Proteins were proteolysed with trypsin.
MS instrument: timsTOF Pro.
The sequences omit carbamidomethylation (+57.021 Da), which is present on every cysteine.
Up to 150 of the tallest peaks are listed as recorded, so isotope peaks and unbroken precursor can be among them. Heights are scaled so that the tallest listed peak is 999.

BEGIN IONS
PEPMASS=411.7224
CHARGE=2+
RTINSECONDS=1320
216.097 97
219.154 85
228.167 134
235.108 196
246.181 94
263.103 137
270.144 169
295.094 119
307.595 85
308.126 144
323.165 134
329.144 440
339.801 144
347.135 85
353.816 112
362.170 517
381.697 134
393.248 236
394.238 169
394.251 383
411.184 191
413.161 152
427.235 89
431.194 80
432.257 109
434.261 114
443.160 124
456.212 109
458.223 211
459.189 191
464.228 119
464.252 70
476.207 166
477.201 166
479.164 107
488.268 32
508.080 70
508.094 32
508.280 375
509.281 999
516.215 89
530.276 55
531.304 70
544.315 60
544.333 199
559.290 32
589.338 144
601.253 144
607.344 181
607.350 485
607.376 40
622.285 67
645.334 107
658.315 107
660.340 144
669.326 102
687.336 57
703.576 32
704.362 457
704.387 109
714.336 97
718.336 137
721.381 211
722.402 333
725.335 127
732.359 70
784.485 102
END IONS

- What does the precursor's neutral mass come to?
  The value is 821.430 Da, the product of (m/z − 1.00728) and 2.

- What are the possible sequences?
  TNVDFVK
Match confidence: confident

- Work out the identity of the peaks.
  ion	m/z
b2	216.097
y2	246.181
y3	393.248
y4	508.280
y5-H2O	589.338
y5	607.344
b6-H2O	658.315
y6-NH3	704.362
y6	721.381

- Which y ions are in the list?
  y2, y3, y4, y5 and y6.

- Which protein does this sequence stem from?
  Ribosomal RNA small subunit methyltransferase E (CCNA_03528, A0A0H3CF65), residues 112 to 118.